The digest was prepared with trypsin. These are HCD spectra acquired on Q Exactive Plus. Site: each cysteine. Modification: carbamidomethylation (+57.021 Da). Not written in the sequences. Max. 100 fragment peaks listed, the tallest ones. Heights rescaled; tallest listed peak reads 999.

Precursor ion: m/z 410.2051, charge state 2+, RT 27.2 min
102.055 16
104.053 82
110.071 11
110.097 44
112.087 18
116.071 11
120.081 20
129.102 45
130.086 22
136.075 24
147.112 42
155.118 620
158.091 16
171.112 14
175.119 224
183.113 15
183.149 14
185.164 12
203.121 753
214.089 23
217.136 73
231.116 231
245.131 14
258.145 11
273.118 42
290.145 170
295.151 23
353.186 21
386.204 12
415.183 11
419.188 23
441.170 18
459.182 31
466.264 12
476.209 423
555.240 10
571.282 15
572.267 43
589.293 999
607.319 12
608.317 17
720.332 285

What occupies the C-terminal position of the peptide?
Arginine (R)

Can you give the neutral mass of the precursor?
The expression (m/z − 1.00728) × 2 evaluates to 818.396 Da.

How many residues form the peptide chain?
Its length is 7 residues.

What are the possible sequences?
1) VMLGEDR (confidence 0.99)

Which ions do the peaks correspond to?
m/z 175.12: y1
m/z 290.15: y2
m/z 419.19: y3
m/z 476.21: y4
m/z 589.29: y5
m/z 295.15: y5²⁺
m/z 720.33: y6
m/z 231.12: b2
m/z 158.09: y1-NH3
m/z 273.12: y2-NH3
m/z 459.18: y4-NH3
m/z 571.28: y5-H2O
m/z 572.27: y5-NH3
m/z 203.12: a2
m/z 171.11: int LG
m/z 217.14: int ML-CO
m/z 245.13: int ML
m/z 415.18: int LGED
m/z 102.06: E immonium
m/z 104.05: M immonium
m/z 112.09: R-NH3 immonium